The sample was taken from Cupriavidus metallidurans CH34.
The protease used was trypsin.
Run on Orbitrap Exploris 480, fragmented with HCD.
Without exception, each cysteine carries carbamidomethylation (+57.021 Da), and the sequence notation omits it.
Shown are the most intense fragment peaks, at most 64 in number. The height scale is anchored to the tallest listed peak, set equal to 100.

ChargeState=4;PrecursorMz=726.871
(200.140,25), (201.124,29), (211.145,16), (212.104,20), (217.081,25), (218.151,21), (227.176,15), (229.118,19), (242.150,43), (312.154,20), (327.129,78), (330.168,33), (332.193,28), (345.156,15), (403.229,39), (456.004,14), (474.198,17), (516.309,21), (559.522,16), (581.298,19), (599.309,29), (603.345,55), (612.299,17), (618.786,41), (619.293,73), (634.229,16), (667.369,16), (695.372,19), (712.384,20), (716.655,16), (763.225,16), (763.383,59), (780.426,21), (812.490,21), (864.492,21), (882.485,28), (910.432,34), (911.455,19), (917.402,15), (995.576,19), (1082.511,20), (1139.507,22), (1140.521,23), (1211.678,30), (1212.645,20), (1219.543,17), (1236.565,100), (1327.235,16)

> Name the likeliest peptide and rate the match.
AGLATANIGLLTDIIACPGGDFCSLANAK - high

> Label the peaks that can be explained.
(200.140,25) y2-H2O, (201.124,29) y2-NH3, (211.145,16) ?, (212.104,20) internal-PGG, (217.081,25) internal-TD, (218.151,21) y2, (227.176,15) internal-LL, (229.118,19) internal-DI, (242.150,43) b3, (312.154,20) ?, (327.129,78) internal-PGGD, (330.168,33) ?, (332.193,28) y3, (345.156,15) internal-IAC, (403.229,39) y4, (456.004,14) ?, (474.198,17) internal-PGGDF, (516.309,21) y5, (559.522,16) ?, (581.298,19) b7-H2O, (599.309,29) b7, (603.345,55) y6, (612.299,17) ?, (618.786,41) y12++, (619.293,73) ?, (634.229,16) internal-PGGDFC, (667.369,16) ?, (695.372,19) b8-NH3, (712.384,20) ?, (716.655,16) ?, (763.225,16) ?, (763.383,59) y7, (780.426,21) ?, (812.490,21) ?, (864.492,21) b10-H2O, (882.485,28) ?, (910.432,34) y8, (911.455,19) ?, (917.402,15) ?, (995.576,19) b11, (1082.511,20) y10, (1139.507,22) y11, (1140.521,23) ?, (1211.678,30) b13, (1212.645,20) ?, (1219.543,17) y12-NH3, (1236.565,100) y12, (1327.235,16) ?

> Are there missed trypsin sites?
The peptide contains none.

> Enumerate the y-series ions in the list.
y2, y3, y4, y5, y6, y7, y8, y10, y11 and y12.

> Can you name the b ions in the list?
b3, b7, b11 and b13.